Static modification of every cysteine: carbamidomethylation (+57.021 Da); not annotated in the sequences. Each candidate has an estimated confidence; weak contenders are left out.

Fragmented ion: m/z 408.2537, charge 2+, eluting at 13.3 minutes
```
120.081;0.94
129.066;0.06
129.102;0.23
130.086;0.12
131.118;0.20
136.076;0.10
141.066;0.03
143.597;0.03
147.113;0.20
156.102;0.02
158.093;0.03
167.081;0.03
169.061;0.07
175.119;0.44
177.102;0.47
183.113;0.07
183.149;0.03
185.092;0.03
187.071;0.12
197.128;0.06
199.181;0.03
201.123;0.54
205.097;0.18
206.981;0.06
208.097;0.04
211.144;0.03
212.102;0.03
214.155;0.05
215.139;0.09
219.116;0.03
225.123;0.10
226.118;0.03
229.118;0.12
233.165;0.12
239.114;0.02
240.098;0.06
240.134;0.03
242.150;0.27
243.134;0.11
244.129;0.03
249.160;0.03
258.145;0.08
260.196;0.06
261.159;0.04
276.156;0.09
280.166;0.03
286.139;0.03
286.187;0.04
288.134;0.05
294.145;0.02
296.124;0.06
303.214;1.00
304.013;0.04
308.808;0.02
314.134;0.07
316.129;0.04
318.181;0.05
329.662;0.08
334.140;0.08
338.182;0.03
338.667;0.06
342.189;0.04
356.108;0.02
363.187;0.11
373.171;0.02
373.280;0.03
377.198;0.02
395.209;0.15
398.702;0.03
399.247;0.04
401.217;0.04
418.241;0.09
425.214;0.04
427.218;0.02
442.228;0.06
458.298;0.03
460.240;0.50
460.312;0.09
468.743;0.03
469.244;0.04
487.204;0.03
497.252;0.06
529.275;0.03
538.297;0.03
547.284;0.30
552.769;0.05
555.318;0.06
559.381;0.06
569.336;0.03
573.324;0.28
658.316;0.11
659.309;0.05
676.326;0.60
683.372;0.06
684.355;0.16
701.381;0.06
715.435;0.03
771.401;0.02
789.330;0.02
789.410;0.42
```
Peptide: QQVSLLK - 0.90
Mods: none | Precursor mass error: +2.0 ppm | Explained intensity: 9% | From protein: Aminoacyl tRNA synthase complex-interacting multifunctional protein 1 (AIMP1, Q12904) | Taxon: Homo sapiens | Neutral mass: 814.493 Da
Fragment assignments: {"y1": 147.113, "y2": 260.196, "y3": 373.280, "y4": 460.312, "y5": 559.381, "y1-H2O": 129.102, "y1-NH3": 130.086, "b2-H2O": 239.114, "b2-NH3": 240.098, "b3-H2O": 338.182, "b4-H2O": 425.214, "b5-H2O": 538.297, "precursor-H2O 2+": 399.247}

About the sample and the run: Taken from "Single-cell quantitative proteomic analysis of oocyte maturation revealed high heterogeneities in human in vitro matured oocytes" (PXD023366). Taxon: Homo sapiens. The enzyme used for digestion was trypsin. Fragment spectra were generated by HCD and measured on Q Exactive HF.